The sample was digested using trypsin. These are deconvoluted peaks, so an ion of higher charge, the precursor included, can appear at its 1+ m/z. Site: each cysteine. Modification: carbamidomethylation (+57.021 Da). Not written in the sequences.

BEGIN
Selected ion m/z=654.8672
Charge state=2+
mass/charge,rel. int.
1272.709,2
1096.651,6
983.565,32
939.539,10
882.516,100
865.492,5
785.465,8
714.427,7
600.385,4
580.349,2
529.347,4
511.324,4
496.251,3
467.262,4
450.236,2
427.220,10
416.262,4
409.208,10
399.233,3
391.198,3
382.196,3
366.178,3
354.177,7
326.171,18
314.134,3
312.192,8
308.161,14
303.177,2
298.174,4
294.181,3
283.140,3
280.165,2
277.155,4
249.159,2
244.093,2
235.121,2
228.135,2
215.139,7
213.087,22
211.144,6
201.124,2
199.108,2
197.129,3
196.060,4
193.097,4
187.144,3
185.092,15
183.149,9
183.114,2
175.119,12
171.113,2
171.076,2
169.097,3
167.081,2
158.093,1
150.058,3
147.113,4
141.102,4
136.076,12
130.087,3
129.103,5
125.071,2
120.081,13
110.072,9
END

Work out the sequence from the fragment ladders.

Precursor m/z = 654.8672, charge = 2+, neutral mass = 1307.720 Da.

Reading the y ions from the C-terminus, with water plus a proton (19.018) as the start:
y1 175.119: +156.101 = R
y2 303.177: +128.058 = Q
y3 416.262: +113.085 = L/I
y4 529.347: +113.085 = L/I
y5 600.385: +71.038 = A
y6 714.427: +114.042 = N
y7 785.465: +71.038 = A
y8 882.516: +97.051 = P
y9 983.565: +101.049 = T
y10 1096.651: +113.086 = L/I
Intact peptide (MH+) less the final y ion: 212.08 = a mass that would fit D + P

Starting from a proton (1.007), the b series reads from the N-terminus:
b2 213.087: +212.080 = a mass that would fit D + P
b3 326.171: +113.084 = L/I
b4 427.220: +101.049 = T

Partial sequence: [gap 212.080]LTPANALLQR. L = Leu or Ile.

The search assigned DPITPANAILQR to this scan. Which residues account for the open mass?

Gap 212.080 -> DP (212.080)
Total: 1307.720 Da calculated, 1307.720 Da from the precursor.

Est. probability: 0.99
Peak annotations:
  141.10 PA-CO internal
  158.09 y1-NH3
  169.10 PA internal
  171.11 TP-CO internal
  175.12 y1
  183.15 PI-CO internal
  185.09 a2
  187.14 IT-CO internal
  197.13 IT-H2O internal
  199.11 TP internal
  211.14 PI internal
  213.09 b2
  215.14 IT internal
  283.14 PAN internal
  294.18 PIT-H2O internal
  298.17 a3
  303.18 y2
  308.16 b3-H2O
  312.19 PIT internal
  326.17 b3
  354.18 PANA internal
  399.23 y3-NH3
  409.21 b4-H2O
  416.26 y3
  427.22 b4
  467.26 PANAI internal
  529.35 y4
  580.35 PANAIL internal
  600.39 y5
  714.43 y6
  785.47 y7
  865.49 y8-NH3
  882.52 y8
  983.57 y9
  1096.65 y10